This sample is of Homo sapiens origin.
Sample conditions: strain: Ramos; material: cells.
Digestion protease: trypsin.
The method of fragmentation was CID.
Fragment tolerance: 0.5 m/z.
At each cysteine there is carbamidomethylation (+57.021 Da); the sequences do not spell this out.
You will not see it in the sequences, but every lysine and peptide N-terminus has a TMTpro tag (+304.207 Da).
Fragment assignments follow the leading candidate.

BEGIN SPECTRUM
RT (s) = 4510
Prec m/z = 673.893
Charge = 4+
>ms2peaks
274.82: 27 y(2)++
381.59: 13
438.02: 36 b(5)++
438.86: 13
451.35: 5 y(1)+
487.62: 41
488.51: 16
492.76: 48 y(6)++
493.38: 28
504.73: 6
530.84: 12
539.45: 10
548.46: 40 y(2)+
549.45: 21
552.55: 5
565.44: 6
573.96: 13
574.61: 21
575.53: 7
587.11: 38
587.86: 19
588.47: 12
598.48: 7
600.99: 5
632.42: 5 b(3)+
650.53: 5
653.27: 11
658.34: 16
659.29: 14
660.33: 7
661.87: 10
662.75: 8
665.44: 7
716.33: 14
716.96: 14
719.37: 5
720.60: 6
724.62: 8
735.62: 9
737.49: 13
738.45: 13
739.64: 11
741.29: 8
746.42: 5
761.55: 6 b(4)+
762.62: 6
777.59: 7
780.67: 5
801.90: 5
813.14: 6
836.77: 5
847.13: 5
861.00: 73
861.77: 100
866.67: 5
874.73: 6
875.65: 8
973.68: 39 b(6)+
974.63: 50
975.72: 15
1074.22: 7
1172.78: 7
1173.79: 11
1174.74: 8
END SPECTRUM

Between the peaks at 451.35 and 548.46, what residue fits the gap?
Gap of 97.11 observed, consistent with residue mass 97.05 for proline (P).

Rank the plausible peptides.
AQQELVPPQQQASPPQLPK
Conf.: 0.99

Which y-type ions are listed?
y1, y2 and y6.

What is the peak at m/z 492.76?
m/z 492.76 is assigned as y(6)++, that is, the last 6 residues (PPQLPK), charge 2+.

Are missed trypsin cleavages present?
No, none.

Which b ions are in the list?
b3, b4, b5 and b6.